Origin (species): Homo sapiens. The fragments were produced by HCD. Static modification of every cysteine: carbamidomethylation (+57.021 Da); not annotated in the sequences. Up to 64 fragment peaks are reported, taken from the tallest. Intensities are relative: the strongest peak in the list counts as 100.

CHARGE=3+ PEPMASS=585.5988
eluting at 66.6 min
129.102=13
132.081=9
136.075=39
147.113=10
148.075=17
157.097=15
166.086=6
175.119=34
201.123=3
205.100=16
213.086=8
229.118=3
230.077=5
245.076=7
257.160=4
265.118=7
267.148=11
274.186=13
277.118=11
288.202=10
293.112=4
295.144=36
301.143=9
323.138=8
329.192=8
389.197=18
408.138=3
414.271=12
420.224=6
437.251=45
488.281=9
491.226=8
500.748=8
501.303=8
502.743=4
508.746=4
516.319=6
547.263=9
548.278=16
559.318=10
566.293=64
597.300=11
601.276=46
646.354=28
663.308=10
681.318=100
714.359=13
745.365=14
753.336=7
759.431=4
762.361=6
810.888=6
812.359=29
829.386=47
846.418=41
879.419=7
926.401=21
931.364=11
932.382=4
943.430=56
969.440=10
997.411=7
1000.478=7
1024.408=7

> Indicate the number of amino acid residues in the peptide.
Number of residues: 14.

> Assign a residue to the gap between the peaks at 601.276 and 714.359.
Difference 113.083, in line with leucine or isoleucine (L/I) (residue mass 113.084).

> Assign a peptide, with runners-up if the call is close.
#1 TMRPDIDNMDEYVR (confidence 0.99)

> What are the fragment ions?
imm(Y): 136.075
y1: 175.119
int DI-CO: 201.123
a2: 205.100
int PD: 213.086
int DI: 229.118
int DN: 230.077
int DE: 245.076
y2-NH3: 257.160
int EY-CO: 265.118
y2: 274.186
int EY: 293.112
b5++: 301.143
b3: 389.197
int DEY: 408.138
y3-NH3: 420.224
y3: 437.251
y4-H2O: 548.278
y4: 566.293
b5: 601.276
y5-H2O: 663.308
y5: 681.318
b6: 714.359
y12-NH3++: 753.336
y6: 812.359
b7: 829.386
y7: 926.401
b8: 943.430
y8-NH3: 1024.408

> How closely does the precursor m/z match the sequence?
The m/z should be 585.5994 in theory, so the error is -1.0 ppm.

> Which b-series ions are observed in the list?
b3, b5, b6, b7 and b8.

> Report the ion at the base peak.
At m/z 681.318 the ion is y5, which denotes the last 5 residues (DEYVR), charge 1+.